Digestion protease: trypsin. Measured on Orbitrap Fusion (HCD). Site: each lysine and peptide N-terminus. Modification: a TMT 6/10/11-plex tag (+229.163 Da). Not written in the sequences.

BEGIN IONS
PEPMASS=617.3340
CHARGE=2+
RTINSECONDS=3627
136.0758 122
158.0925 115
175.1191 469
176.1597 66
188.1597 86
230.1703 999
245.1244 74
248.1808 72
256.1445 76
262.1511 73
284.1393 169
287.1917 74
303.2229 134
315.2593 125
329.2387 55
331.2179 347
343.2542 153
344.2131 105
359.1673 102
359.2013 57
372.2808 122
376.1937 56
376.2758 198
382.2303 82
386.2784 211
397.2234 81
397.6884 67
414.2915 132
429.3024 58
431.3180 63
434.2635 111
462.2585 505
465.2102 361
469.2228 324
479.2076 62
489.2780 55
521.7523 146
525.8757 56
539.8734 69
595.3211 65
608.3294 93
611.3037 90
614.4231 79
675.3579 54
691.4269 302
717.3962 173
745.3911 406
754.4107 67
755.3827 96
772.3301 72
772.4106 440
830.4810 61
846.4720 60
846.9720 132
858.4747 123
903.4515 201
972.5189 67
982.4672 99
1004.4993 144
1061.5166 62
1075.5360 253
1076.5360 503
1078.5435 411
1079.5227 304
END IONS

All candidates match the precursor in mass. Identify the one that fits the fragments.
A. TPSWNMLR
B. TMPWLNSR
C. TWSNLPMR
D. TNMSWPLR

Select B (TMPWLNSR).

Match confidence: almost certain
Identified fragments: {"y1-NH3": 158.0925, "y1": 175.1191, "cleaved tag": 230.1703, "y2-NH3": 245.1244, "y2": 262.1511, "a1": 303.2229, "b1": 331.2179, "y3-NH3": 359.1673, "y3": 376.1937, "int PWL": 397.2234, "a2": 434.2635, "b2": 462.2585, "y4": 489.2780, "p-H2O(2+)": 608.3294, "y5": 675.3579, "a4": 717.3962, "b4": 745.3911, "y6-NH3": 755.3827, "y6": 772.4106, "a5": 830.4810, "b5": 858.4747, "y7": 903.4515, "b6": 972.5189}